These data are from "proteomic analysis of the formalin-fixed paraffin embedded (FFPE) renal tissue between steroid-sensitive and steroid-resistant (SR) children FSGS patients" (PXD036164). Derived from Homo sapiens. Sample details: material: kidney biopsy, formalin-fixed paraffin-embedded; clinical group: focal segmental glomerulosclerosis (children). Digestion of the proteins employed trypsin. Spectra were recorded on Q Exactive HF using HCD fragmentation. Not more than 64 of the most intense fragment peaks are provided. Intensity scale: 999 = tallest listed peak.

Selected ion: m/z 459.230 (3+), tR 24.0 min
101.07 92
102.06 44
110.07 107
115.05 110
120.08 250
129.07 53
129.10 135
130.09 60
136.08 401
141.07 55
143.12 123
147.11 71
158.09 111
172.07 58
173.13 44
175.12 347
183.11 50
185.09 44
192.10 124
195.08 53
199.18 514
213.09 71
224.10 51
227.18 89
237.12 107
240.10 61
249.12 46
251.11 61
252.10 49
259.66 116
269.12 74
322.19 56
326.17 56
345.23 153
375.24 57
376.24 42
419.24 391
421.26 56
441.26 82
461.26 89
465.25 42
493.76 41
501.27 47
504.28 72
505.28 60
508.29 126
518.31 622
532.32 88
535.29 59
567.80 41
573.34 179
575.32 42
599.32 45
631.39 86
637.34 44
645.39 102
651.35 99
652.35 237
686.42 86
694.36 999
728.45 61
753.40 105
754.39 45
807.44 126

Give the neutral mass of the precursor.
With 1.00728 as the proton mass, (m/z − 1.00728) × 3 = 1374.668 Da.

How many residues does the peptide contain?
13 amino acid residues.

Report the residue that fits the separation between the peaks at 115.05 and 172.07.
The gap equals 57.02 and corresponds to glycine (G), which has a residue mass of 57.02.

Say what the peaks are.
y1 175.12
y2 322.19
y3 419.24
y4 532.32
y7(2+) 465.25
y8(2+) 493.76
b2 115.05
b3 172.07
y1-NH3 158.09
y6-CH4SO 728.45
imm. H 110.07
imm. F 120.08

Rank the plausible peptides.
  GGGAM[Oxidation]GHM[Oxidation]LLPFR (confidence 99%)

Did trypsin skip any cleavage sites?
None were missed.